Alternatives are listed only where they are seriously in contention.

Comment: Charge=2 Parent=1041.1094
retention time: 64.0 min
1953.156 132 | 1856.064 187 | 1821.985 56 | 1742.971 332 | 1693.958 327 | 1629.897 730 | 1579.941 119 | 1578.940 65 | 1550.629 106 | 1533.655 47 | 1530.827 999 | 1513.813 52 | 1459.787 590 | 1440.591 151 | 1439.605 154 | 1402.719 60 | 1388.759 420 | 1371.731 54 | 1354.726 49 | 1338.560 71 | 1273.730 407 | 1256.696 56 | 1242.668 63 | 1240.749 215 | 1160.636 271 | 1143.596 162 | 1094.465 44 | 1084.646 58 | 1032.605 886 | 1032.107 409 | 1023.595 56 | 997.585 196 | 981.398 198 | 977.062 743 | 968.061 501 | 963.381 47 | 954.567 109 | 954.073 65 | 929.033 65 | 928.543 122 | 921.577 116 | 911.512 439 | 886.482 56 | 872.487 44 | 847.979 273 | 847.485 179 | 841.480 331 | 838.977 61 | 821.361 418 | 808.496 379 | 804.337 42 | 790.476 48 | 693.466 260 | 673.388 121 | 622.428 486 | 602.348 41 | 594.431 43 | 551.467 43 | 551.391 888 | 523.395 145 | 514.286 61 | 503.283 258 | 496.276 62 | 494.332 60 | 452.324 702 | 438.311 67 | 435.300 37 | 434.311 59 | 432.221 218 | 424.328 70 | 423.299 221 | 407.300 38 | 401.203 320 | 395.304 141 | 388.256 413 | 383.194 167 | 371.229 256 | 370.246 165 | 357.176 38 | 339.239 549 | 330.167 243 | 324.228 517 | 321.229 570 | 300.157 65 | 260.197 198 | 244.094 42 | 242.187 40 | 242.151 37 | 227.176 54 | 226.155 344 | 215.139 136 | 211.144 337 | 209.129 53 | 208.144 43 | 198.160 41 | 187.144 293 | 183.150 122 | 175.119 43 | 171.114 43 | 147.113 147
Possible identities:
1. KPLLVAADIYRPAAVDQLK - near certain
Modifications: none | Molecular formula: C96H161N25O26 | Calculated monoisotopic mass: 2080.2045 Da | Mass error: -0.1 ppm | Explained intensity: 81% | Bond coverage: 17 of 18 | Neutral mass: 2080.204 Da
Marked peaks: 147.11 is y_1, 171.11 is VA internal, 183.15 is PL-CO internal, 198.16 is a_2, 208.14 is b_2-H2O, 209.13 is b_2-NH3, 211.14 is PL internal, 226.16 is b_2, 227.18 is LL internal, 242.15 is QL internal, 242.19 is y_2-H2O, 244.09 is DQ internal, 260.20 is y_2, 300.16 is ADI internal, 321.23 is b_3-H2O, 324.23 is PLL internal, 339.24 is b_3, 357.18 is DQL internal, 370.25 is y_3-H2O, 371.23 is y_3-NH3, 388.26 is y_3, 423.30 is PLLV internal, 424.33 is a_4, 434.31 is b_4-H2O, 435.30 is b_4-NH3, 452.32 is b_4, 494.33 is PLLVA internal, 503.28 is y_4, 523.40 is a_5, 551.39 is b_5, 594.43 is a_6, 602.35 is y_5, 622.43 is b_6, 673.39 is y_6, 693.47 is b_7, 790.48 is b_8-H2O, 808.50 is b_8, 838.98 is b_16-NH3(2+), 841.48 is y_8, 847.49 is b_16(2+), 847.98 is b_16(2+) 13C, 911.51 is b_17(2+), 921.58 is b_9, 928.54 is y_17(2+), 968.06 is b_18(2+), 977.06 is y_18(2+), 997.59 is y_9, 1032.11 is p-H2O(2+), 1032.61 is p-NH3(2+), 1084.65 is b_10, 1160.64 is y_10, 1240.75 is b_11, 1256.70 is y_11-NH3, 1273.73 is y_11, 1371.73 is y_12-NH3, 1388.76 is y_12, 1459.79 is y_13, 1513.81 is y_14-NH3, 1530.83 is y_14, 1578.94 is b_15, 1579.94 is b_15 13C, 1629.90 is y_15, 1693.96 is b_16, 1742.97 is y_16, 1856.06 is y_17

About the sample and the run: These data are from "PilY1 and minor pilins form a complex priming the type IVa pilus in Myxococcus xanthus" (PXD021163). The biological material was derived from Myxococcus xanthus DK 1622. The sample: strain: DK1622 derivative. Protease: trypsin. Instrument for these spectra: Q Exactive.